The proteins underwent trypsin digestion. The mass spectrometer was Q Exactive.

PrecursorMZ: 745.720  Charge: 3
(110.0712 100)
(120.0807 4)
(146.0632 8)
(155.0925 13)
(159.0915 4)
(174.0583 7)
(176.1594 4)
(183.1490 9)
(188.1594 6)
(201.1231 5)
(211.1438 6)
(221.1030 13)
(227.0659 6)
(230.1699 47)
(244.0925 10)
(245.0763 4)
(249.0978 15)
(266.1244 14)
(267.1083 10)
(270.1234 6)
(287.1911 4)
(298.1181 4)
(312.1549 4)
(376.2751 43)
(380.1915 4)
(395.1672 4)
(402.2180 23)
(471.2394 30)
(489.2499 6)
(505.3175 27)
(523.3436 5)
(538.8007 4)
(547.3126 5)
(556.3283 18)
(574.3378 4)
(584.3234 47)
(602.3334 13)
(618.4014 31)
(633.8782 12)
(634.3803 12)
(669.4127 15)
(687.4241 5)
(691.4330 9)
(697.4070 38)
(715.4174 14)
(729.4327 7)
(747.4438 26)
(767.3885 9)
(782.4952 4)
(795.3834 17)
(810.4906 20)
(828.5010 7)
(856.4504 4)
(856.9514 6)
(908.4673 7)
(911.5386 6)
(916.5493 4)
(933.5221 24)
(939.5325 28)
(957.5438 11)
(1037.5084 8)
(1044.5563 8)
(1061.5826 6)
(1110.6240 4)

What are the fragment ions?
- 110.07: immonium H
- 159.09: immonium W
- 230.17: whole tag
- 249.10: internal-EH-H2O
- 266.12: internal-HQ
- 267.11: internal-EH
- 287.19: b1+
- 376.28: y1+
- 380.19: internal-LEH
- 395.17: internal-EHQ
- 402.22: b2+
- 471.24: b3-H3PO4+
- 505.32: y2+
- 538.80: b8-H3PO4++
- 584.32: b4-H3PO4+
- 618.40: y3+
- 697.41: b5-H3PO4+
- 729.43: y4-H2O+
- 747.44: y4+
- 767.39: a5+
- 795.38: b5+
- 810.49: b6-H3PO4+
- 908.47: b6+
- 933.52: y5+
- 939.53: b7-H3PO4+
- 1037.51: b7+
- 1044.56: y6-NH3+
- 1061.58: y6+

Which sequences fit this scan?
(tmt)-GDS(ph)LILEHQWELEK(tmt) [99%]